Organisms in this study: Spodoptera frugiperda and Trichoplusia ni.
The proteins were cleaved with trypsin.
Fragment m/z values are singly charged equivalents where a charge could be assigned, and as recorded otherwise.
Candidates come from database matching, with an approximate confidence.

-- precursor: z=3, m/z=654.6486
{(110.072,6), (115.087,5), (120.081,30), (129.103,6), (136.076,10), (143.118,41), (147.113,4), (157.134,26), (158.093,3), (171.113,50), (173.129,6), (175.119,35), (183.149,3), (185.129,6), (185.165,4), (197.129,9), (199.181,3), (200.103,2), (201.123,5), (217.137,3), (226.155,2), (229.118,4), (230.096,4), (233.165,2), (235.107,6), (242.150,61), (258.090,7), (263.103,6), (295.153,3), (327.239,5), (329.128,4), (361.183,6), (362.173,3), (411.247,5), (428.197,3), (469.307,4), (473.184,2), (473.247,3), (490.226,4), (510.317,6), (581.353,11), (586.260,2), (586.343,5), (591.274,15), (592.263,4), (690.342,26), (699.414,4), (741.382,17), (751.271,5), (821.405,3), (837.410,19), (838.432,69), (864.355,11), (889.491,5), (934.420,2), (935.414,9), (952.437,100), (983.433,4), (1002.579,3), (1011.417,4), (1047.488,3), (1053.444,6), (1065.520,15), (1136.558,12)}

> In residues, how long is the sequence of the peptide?
Number of residues: 16.

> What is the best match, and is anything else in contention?
1) IPNNM[+15.9949]YDFLPC[+57.0215]AVVHR (confident, 99%)

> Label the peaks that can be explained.
immonium H 110.072, immonium F 120.081, immonium Y 136.076, y1-NH3 158.093, y1 175.119, a2 183.149, y2-NH3 295.153, internal PC[+57.0215]A 329.128, y3 411.247, internal PC[+57.0215]AV 428.197, internal PNNM[+15.9949] 473.184, y4 510.317, y5 581.353, b5 586.260, y6 741.382, internal PNNM[+15.9949]YD 751.271, y7-NH3 821.405, y7 838.432, b7 864.355, a8 983.433, b8 1011.417

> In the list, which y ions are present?
y1, y3, y4, y5, y6 and y7.